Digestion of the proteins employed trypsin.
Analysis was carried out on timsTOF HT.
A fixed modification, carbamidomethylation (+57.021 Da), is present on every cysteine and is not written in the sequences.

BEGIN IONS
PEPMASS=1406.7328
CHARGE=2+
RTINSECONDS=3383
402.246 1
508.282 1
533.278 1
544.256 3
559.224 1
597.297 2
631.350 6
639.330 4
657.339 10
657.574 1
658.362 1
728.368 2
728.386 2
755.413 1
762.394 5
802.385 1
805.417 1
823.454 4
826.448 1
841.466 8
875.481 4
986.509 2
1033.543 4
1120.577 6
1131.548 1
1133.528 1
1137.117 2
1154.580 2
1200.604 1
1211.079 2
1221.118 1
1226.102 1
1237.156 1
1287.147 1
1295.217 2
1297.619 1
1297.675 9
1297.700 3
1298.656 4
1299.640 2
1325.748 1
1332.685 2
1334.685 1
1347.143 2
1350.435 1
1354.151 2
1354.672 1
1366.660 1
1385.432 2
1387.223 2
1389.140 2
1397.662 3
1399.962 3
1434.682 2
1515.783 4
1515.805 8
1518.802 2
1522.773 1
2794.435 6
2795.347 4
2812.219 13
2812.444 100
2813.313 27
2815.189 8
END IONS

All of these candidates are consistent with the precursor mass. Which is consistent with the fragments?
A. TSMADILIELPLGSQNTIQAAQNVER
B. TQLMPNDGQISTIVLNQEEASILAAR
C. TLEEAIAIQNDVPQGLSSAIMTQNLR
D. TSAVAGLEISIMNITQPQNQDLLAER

Answer: C (TLEEAIAIQNDVPQGLSSAIMTQNLR).

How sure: 0.99
Fragment assignments:
y_3 402.246
y_5 631.350
y_6 762.394
y_7 875.481
y_9 1033.543
y_10 1120.577
y_14 1515.805
y_18^2 986.509
y_24^2 1299.640
b_5 544.256
b_6 657.339
b_7 728.386
b_8 841.466
b_12 1297.675
b_14 1522.773
b_6-H2O 639.330
b_8-H2O 823.454
parent 2812.444